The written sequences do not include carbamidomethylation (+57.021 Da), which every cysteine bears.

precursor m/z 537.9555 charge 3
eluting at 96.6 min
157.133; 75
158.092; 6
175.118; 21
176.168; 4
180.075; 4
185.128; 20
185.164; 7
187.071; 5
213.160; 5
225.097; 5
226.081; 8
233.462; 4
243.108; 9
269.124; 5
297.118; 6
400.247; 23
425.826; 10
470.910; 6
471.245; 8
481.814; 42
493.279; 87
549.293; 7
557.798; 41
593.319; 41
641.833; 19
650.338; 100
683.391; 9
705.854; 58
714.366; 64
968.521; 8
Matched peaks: 175.118 (y1); 400.247 (y7++); 493.279 (y9++); 557.798 (y10++); 593.319 (y11++); 650.338 (y12++); 714.366 (y13++); 185.128 (b2); 158.092 (y1-NH3); 683.391 (y6-NH3); 968.521 (y9-NH3); 549.293 (y10-NH3++); 641.833 (y12-NH3++); 705.854 (y13-NH3++); 157.133 (a2); 187.071 (EG internal); 243.108 (QN internal)
Match: ALQNAEGEVAALNRR (prob. 99%)
Theoretical neutral mass: 1610.8489 Da
Matched intensity: 84%
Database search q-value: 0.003
Observed mass: 1610.845 Da
Order taken from the database: A1-L2, G7-E8, V9-R14

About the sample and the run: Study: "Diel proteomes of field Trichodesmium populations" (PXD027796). Proteins were digested with trypsin. The measurements were made on Q Exactive HF.